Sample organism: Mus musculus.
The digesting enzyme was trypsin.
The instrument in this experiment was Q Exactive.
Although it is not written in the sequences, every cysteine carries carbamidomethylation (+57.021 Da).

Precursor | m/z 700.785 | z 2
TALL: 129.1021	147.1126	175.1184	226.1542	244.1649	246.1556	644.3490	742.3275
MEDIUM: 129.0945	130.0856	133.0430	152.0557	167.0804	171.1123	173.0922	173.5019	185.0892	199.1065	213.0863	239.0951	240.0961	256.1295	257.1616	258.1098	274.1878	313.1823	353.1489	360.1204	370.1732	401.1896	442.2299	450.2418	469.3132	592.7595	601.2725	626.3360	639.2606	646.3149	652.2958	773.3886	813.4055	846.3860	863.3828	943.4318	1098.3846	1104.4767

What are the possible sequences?
TPGNCEPPHS[+79.9663]PK [99%]

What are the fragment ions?
y1-H2O+ = 129.1021 | y1-NH3+ = 130.0856 | Imm-C(cam) = 133.0430 | y1+ = 147.1126 | a2+ = 171.1123 | b2+ = 199.1065 | y2-H2O+ = 226.1542 | y2+ = 244.1649 | b3+ = 256.1295 | y3-H3PO4+ = 313.1823 | b4-NH3+ = 353.1489 | b4+ = 370.1732 | y4-H3PO4+ = 450.2418 | y11-H3PO4++ = 601.2725 | y6-H3PO4+ = 644.3490 | y6+ = 742.3275 | y7-H3PO4+ = 773.3886 | y10-H3PO4+ = 1104.4767

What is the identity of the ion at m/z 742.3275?
The peak at m/z 742.3275 is y6+: the last 6 residues (PPHSPK), charge 1+.